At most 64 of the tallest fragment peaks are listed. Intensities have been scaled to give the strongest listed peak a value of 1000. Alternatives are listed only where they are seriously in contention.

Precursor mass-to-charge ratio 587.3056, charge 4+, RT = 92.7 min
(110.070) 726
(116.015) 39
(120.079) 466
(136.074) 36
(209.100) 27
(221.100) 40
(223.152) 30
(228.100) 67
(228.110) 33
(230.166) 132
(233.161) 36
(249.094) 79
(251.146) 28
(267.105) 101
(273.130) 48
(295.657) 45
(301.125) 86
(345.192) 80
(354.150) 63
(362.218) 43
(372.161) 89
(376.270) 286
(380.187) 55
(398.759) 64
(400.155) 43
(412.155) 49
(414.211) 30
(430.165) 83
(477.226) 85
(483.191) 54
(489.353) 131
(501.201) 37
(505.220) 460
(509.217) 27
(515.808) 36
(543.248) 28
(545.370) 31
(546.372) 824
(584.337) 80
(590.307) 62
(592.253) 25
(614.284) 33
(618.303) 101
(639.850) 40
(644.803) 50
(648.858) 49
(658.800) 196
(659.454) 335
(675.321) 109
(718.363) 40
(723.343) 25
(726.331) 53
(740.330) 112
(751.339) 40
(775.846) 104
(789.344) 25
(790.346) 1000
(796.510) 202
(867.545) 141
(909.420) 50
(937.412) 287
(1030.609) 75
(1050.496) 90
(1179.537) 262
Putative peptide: [+229.1629]-DC[+57.0215]LGDFIEHYAHLGLK[+229.1629]
Estimated confidence: 0.99
Mods: a TMT 6/10/11-plex tag on the N-terminus, carbamidomethylation on C2 and a TMT 6/10/11-plex tag on K16; Theoretical neutral mass: 2345.2244 Da; Backbone bonds with an ion: 15 of 15; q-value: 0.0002; Protein match: Purine-rich element-binding protein gamma (Purg, Q8R4E6); Position in protein: 120-135; Measured neutral mass: 2345.193 Da; Stretches of unproven order: none
Assignments: 110.070 (imm H), 120.079 (imm F), 136.074 (imm Y), 209.100 (internal-AH), 223.152 (internal-HL-CO), 230.166 (tag ion), 249.094 (internal-EH-H2O), 251.146 (internal-HL), 267.105 (internal-EH), 273.130 (internal-HY-CO), 301.125 (internal-HY), 345.192 (b1), 372.161 (internal-HYA), 376.270 (y1), 380.187 (internal-IEH), 398.759 (y5++), 412.155 (internal-EHY-H2O), 430.165 (internal-EHY), 477.226 (a2), 489.353 (y2), 501.201 (internal-EHYA), 505.220 (b2), 509.217 (internal-HYAH), 515.808 (y7++), 543.248 (internal-IEHY), 546.372 (y3), 584.337 (y8++), 590.307 (a3), 618.303 (b3), 639.850 (y9-H2O++), 648.858 (y9++), 658.800 (b9++), 659.454 (y4), 675.321 (b4), 740.330 (b10++), 775.846 (b11++), 790.346 (b5), 796.510 (y5), 867.545 (y6), 909.420 (a6), 937.412 (b6), 1030.609 (y7), 1050.496 (b7), 1179.537 (b8)

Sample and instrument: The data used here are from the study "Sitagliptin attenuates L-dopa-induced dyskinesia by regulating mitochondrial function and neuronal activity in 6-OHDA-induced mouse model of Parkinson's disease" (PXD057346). The sample was prepared from Mus musculus. Conditions of this sample: run type: fraction series; material: striatum; mixed conditions: vehicle + L-dopa and sitagliptin + L-dopa; fraction: fraction 11. Enzyme used for proteolysis: trypsin. Which instrument and fragmentation? Orbitrap Exploris 240 and HCD.